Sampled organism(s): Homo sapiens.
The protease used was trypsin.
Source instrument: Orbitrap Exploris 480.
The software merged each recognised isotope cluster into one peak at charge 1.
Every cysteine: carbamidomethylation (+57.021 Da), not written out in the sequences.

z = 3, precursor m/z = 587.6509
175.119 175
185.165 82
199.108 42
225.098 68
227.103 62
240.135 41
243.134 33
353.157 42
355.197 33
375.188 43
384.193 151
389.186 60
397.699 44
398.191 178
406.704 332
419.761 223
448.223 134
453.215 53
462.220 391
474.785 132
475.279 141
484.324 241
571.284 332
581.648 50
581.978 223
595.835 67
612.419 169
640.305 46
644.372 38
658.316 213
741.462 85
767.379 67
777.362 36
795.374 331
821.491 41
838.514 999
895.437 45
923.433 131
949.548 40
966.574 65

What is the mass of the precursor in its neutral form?
Taking the proton mass 1.00728 off the m/z and then multiplying by 3 gives 1759.931 Da.

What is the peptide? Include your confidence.
1. ERLGN[Deamidated]SHQPEKPLVR, probability 95%

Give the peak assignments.
175.119 y1+
199.108 internal PE-CO
225.098 internal SH
227.103 internal PE
353.157 internal SHQ
355.197 internal PEK
389.186 b7-H2O++
398.191 b7++
419.761 y7++
453.215 b8-H2O++
462.220 b8++
474.785 y8-H2O++
475.279 y8-NH3++
484.324 y4+
571.284 b5+
581.648 p-H2O+++
581.978 p-NH3+++
595.835 y10++
612.419 y5+
640.305 b6-H2O+
658.316 b6+
741.462 y6+
767.379 a7+
777.362 b7-H2O+
795.374 b7+
821.491 y7-NH3+
838.514 y7+
895.437 a8+
923.433 b8+
949.548 y8-NH3+
966.574 y8+

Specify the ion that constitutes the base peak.
The signal at m/z 838.514 is annotated y7+: the last 7 residues (PEKPLVR), charge 1+.